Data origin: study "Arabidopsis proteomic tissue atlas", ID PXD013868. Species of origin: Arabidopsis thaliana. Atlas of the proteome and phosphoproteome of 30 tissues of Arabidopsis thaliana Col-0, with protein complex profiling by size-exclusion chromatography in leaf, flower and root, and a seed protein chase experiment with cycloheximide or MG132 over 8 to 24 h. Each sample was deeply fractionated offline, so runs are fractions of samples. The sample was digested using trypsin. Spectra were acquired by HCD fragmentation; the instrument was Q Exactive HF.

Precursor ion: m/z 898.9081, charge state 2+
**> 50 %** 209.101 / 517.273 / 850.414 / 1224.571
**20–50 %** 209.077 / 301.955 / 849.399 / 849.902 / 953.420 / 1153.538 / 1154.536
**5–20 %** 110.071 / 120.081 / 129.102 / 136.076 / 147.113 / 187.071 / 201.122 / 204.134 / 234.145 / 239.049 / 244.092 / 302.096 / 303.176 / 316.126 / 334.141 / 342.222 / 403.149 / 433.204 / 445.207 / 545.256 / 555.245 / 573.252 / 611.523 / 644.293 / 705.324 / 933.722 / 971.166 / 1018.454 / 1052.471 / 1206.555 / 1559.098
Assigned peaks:
517.27: y4-H2O+
1224.57: y11+
1154.54: y10+ M+1
1153.54: y10+
953.42: y8+
573.25: b6+
644.29: b7+
187.07: b2+
129.10: y1-H2O+
545.26: a6+
1052.47: y9+
147.11: y1+
555.25: b6-H2O+
403.15: b4+
1206.56: y11-H2O+
234.15: y2+
302.10: b3+
Proposed peptide: GEDTGLATVDSSEW[Oxidation]VSK - likely